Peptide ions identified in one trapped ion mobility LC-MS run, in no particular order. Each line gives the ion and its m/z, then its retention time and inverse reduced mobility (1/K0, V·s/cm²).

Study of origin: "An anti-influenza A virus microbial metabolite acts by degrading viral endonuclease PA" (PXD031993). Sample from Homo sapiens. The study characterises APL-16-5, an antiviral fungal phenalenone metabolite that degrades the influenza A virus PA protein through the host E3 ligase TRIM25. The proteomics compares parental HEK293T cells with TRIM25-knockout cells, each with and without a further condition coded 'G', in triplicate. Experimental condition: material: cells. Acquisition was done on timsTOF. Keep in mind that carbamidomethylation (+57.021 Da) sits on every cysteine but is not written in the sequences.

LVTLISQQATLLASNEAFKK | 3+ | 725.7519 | 66.0 min | 1.014
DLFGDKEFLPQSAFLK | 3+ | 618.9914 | 76.7 min | 0.843
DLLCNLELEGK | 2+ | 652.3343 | 59.0 min | 0.954
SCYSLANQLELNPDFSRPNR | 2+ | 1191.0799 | 55.3 min | 1.311
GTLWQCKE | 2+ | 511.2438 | 24.7 min | 0.851
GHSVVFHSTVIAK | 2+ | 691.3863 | 18.3 min | 1.017
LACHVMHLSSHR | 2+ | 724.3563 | 8.5 min | 1.025
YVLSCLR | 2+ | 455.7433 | 33.9 min | 0.830
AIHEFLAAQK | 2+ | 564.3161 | 22.2 min | 0.917
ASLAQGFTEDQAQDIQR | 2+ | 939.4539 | 38.7 min | 1.129
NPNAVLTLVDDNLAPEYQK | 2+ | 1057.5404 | 72.3 min | 1.228
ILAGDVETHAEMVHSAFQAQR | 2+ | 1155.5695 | 43.1 min | 1.311
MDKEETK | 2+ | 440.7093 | 0.4 min | 0.788
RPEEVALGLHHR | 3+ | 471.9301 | 11.3 min | 0.810
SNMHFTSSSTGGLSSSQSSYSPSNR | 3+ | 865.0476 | 25.7 min | 0.959
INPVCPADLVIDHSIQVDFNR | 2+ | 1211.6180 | 73.4 min | 1.297
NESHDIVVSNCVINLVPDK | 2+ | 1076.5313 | 56.3 min | 1.227
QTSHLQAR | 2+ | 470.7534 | 6.3 min | 0.825
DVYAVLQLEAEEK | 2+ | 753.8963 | 64.3 min | 1.055
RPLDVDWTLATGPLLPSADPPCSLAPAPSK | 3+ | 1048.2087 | 79.0 min | 1.077
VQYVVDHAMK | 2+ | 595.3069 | 17.8 min | 0.952
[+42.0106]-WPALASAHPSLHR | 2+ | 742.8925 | 46.1 min | 1.040
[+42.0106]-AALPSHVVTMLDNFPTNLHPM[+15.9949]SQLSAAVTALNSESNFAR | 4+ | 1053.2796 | 75.3 min | 1.084
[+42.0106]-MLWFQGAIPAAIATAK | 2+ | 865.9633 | 87.7 min | 1.101
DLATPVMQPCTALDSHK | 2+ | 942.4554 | 44.6 min | 1.147
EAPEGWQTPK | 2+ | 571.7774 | 21.8 min | 0.888
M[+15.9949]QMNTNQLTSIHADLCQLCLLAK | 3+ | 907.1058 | 74.1 min | 1.024
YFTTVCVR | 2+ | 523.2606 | 32.7 min | 0.872
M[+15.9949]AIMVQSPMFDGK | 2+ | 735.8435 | 50.3 min | 0.978
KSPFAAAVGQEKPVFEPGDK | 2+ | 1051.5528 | 38.0 min | 1.212
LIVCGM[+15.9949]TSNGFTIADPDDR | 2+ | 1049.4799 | 54.7 min | 1.195
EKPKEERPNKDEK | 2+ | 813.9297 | 0.5 min | 1.021
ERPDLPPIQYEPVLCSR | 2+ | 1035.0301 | 55.2 min | 1.193
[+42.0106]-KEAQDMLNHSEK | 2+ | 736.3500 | 13.2 min | 0.993
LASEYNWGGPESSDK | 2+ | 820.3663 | 33.4 min | 1.034
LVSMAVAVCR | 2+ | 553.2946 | 38.1 min | 0.867
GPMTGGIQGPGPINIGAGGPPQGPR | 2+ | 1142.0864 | 53.8 min | 1.249
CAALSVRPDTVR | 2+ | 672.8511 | 21.2 min | 0.990
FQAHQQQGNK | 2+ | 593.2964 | 4.8 min | 0.879
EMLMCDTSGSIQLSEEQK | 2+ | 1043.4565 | 46.7 min | 1.193
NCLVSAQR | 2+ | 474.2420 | 11.5 min | 0.835
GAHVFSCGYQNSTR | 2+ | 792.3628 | 14.3 min | 1.034
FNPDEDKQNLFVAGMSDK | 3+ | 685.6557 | 44.6 min | 0.876
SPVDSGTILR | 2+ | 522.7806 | 28.5 min | 0.863